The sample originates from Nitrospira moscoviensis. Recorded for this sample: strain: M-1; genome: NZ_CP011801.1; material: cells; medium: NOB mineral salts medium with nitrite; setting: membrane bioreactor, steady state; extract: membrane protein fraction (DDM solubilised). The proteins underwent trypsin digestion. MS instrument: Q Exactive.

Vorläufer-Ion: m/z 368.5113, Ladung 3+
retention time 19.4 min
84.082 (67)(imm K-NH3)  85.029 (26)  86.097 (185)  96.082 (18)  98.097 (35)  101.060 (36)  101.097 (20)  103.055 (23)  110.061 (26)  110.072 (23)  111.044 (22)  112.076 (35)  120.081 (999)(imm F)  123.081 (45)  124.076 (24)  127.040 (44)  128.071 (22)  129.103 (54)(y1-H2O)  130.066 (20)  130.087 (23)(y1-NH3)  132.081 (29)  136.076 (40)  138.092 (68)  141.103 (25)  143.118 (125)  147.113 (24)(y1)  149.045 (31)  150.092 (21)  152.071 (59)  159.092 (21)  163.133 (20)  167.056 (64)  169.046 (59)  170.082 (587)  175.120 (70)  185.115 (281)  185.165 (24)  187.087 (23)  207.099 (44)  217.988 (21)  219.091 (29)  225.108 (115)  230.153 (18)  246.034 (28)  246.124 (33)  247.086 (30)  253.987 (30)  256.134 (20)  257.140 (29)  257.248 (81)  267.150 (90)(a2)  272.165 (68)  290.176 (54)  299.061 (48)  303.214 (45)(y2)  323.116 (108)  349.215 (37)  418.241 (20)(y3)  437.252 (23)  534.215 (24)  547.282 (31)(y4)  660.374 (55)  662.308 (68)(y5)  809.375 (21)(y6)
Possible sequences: {"FFFDEDRK": 0.99}
PTMs: none
Chemical formula: C52H70N12O15
Theoretical neutral mass: 1102.5084 Da
Matched intensity: 32%
Bonds covered: 6 of 7
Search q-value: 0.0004
Source protein: Glycine--tRNA ligase beta subunit (glyS, A0A0K2GG37)
Taxon: Nitrospira moscoviensis
Order not fixed by the main ion series: none